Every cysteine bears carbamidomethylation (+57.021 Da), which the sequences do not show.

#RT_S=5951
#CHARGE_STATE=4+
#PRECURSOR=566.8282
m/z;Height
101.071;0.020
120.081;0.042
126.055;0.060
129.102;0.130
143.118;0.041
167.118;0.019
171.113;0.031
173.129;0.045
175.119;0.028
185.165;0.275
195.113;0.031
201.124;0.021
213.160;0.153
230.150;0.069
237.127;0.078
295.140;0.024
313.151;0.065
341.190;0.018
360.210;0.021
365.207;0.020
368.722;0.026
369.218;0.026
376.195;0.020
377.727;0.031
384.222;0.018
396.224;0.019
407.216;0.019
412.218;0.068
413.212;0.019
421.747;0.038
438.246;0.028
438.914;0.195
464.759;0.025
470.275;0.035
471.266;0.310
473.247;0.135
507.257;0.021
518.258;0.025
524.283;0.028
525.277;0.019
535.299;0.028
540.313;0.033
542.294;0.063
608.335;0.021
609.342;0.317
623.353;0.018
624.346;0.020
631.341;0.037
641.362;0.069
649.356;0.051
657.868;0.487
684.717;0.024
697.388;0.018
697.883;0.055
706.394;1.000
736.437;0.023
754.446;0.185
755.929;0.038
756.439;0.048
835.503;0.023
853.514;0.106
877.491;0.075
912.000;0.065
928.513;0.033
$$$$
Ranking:
- LVTKPSQVPPPSRPPPIPGSGR (90%)
Mods: none | Chemical formula: C102H170N30O28 | Mass error: +1.6 ppm | Share of listed intensity explained: 81% | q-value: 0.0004 | Taxon: Marchantia polymorpha | Neutral mass: 2263.284 Da
Identified fragments: 101.071 Imm-Q | 167.118 internal PP-28 | 173.129 internal VT-28 | 175.119 y1 | 185.165 a2 | 195.113 internal PP | 201.124 internal VT | 213.160 b2 | 230.150 internal TK | 237.127 y5(2+) | 295.140 internal PSQ-18 | 313.151 internal PSQ | 368.722 b7-18(2+) | 376.195 y4 | 377.727 b7(2+) | 412.218 internal PSQV | 438.246 internal PPSR | 438.914 y13(3+) | 471.266 y14(3+) | 473.247 y5 | 535.299 internal PPPSR | 608.335 y18(3+) | 609.342 y12(2+) | 649.356 y13-17(2+) | 657.868 y13(2+) | 684.717 y20(3+) | 697.883 y14-17(2+) | 706.394 y14(2+) | 736.437 b7-18 | 754.446 b7 | 755.929 y15(2+) | 835.503 b8-18 | 853.514 b8 | 877.491 y9 | 912.000 y18(2+)

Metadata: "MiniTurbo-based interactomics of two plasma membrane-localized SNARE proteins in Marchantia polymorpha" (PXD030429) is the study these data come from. The sample was taken from Marchantia polymorpha. The sample was digested using trypsin. Acquired on Q Exactive with HCD.